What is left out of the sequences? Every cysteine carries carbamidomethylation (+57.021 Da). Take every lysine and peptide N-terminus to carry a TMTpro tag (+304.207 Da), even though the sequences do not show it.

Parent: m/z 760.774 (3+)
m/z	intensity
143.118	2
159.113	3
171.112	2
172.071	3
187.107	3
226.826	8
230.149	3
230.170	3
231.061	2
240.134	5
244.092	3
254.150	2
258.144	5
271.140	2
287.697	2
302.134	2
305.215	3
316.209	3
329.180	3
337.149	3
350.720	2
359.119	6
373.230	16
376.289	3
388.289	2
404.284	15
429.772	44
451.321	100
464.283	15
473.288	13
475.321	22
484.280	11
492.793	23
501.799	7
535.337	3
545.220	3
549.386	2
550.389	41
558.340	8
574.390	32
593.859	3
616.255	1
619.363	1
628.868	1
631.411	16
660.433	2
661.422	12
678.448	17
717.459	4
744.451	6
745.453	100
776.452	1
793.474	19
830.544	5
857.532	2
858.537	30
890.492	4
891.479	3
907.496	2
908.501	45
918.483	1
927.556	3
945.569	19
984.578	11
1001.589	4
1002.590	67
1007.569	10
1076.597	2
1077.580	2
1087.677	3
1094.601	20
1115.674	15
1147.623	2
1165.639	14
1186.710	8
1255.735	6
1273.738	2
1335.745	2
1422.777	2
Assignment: VAVGNISGIASVDDQVK
Estimated confidence: 0.99
Molecular formula: C87[13C]14H172N22[15N]4O32 | Explained intensity: 78% | Backbone bonds with an ion: 16 of 16 | Neutral mass: 2279.300 Da | Peptide ends: one end was not made by the enzyme | Residues whose order the peaks leave open: none
Ion assignments: 143.118 (int(AV-CO)), 159.113 (int(SV-CO)), 171.112 (int(AV)), 172.071 (int(GN)), 187.107 (int(SV)), 231.061 (int(DD)), 240.134 (int(ISG-H2O)), 244.092 (int(DQ)), 258.144 (int(ISG)), 271.140 (int(VGN)), 302.134 (int(SVD)), 305.215 (whole tag), 329.180 (int(SGIA)), 359.119 (int(DDQ)), 376.289 (a_1), 404.284 (b_1), 451.321 (y_1), 475.321 (b_2), 550.389 (y_2), 574.390 (b_3), 631.411 (b_4), 660.433 (y_3-H2O), 661.422 (y_3-NH3), 678.448 (y_3), 717.459 (a_5), 745.453 (b_5), 776.452 (y_4-NH3), 793.474 (y_4), 830.544 (a_6), 858.537 (b_6), 890.492 (y_5-H2O), 891.479 (y_5-NH3), 908.501 (y_5), 927.556 (b_7-H2O), 945.569 (b_7), 984.578 (b_8-H2O), 1002.590 (b_8), 1007.569 (y_6), 1076.597 (y_7-H2O), 1077.580 (y_7-NH3), 1087.677 (a_9), 1094.601 (y_7), 1115.674 (b_9), 1147.623 (y_8-H2O), 1165.639 (y_8), 1186.710 (b_10), 1255.735 (b_11-H2O), 1273.738 (b_11), 1335.745 (y_10), 1422.777 (y_11)

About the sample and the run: Protein cleavage by trypsin. Data were collected on Orbitrap Fusion Lumos.